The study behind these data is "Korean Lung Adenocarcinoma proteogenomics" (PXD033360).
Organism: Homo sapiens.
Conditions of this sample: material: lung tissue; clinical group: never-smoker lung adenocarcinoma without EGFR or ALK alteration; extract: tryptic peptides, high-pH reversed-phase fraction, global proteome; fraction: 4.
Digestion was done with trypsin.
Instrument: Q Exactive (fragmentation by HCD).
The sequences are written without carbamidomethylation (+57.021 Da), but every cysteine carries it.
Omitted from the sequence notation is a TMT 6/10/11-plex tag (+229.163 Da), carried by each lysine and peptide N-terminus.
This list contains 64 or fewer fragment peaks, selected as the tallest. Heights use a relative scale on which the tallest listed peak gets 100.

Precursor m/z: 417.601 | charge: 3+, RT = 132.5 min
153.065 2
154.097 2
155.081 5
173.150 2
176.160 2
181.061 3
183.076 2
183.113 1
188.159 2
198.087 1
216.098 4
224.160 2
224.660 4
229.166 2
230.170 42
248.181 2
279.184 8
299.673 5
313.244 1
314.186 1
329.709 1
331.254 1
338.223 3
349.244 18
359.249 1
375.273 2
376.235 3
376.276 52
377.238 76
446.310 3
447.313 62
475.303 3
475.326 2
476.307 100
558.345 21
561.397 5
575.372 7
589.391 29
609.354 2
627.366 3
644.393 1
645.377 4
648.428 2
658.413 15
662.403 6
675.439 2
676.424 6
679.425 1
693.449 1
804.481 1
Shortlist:
* FVLSQAK	very strong
PTMs: only the fixed ones
Elemental formula: C53[13C]8H101N11[15N]2O14
Matched intensity: 86%
Cleavages seen: 6 of 6
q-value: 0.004
Protein match: Thioredoxin domain-containing protein 5 (TXNDC5, Q8NBS9)
Location: 423-429
Peak annotations:
153.065 2 ?
154.097 2 ?
155.081 5 ?
173.150 2 ?
176.160 2 ?
181.061 3 ?
183.076 2 ?
183.113 1 ?
188.159 2 ?
198.087 1 SQ-H2O internal
216.098 4 SQ internal
224.160 2 y2^2
224.660 4 ?
229.166 2 ?
230.170 42 tag ion
248.181 2 ?
279.184 8 ?
299.673 5 ?
313.244 1 ?
314.186 1 ?
329.709 1 ?
331.254 1 ?
338.223 3 ?
349.244 18 a1
359.249 1 y1-NH3
375.273 2 ?
376.235 3 ?
376.276 52 y1
377.238 76 b1
446.310 3 ?
447.313 62 y2
475.303 3 ?
475.326 2 ?
476.307 100 b2
558.345 21 y3-NH3
561.397 5 a3
575.372 7 y3
589.391 29 b3
609.354 2 ?
627.366 3 ?
644.393 1 y4-H2O
645.377 4 y4-NH3
648.428 2 a4
658.413 15 b4-H2O
662.403 6 y4
675.439 2 ?
676.424 6 b4
679.425 1 ?
693.449 1 ?
804.481 1 b5